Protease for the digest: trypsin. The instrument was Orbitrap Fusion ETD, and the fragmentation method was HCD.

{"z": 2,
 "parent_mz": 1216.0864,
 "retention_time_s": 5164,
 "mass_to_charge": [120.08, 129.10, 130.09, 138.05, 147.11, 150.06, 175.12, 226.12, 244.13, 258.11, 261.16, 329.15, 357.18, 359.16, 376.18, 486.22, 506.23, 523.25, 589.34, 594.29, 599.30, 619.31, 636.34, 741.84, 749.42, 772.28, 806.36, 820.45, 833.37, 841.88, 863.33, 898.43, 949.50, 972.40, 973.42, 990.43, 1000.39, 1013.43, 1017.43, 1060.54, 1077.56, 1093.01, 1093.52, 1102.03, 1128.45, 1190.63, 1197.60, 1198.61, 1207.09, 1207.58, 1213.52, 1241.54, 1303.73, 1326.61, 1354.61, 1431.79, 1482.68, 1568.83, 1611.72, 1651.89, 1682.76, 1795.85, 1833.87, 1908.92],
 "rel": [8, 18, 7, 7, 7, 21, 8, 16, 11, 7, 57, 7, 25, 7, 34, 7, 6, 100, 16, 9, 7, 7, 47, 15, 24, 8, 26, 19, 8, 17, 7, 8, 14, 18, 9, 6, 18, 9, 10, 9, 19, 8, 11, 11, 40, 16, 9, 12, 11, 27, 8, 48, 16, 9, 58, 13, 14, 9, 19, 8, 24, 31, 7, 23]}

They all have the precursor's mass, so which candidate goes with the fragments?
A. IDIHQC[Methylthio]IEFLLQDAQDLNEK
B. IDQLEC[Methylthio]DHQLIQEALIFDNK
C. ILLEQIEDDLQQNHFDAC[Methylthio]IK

IDQLEC[Methylthio]DHQLIQEALIFDNK, listed as B. b and y ions matched: 2 for A, 30 for B and 1 for C.

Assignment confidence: 0.98
Fragment ions:
- imm F, 120.08
- y1-H2O, 129.10
- y1-NH3, 130.09
- y1, 147.11
- y2-NH3, 244.13
- internal QE, 258.11
- y2, 261.16
- internal QEA, 329.15
- b3, 357.18
- y3-NH3, 359.16
- y3, 376.18
- internal DQLE, 486.22
- y4-NH3, 506.23
- y4, 523.25
- b5, 599.30
- y5-NH3, 619.31
- y5, 636.34
- b12 2+, 741.84
- y6, 749.42
- b13 2+, 806.36
- y7, 820.45
- b14-NH3 2+, 833.37
- b14 2+, 841.88
- b7, 863.33
- b15 2+, 898.43
- y8, 949.50
- b8, 1000.39
- y9-NH3, 1060.54
- y9, 1077.56
- y18-NH3 2+, 1093.52
- y18 2+, 1102.03
- b9, 1128.45
- y10, 1190.63
- precursor-H2O 2+, 1207.09
- precursor-NH3 2+, 1207.58
- b10, 1241.54
- y11, 1303.73
- b11, 1354.61
- y12, 1431.79
- b12, 1482.68
- y13, 1568.83
- b13, 1611.72
- b14, 1682.76
- b15, 1795.85
- b16, 1908.92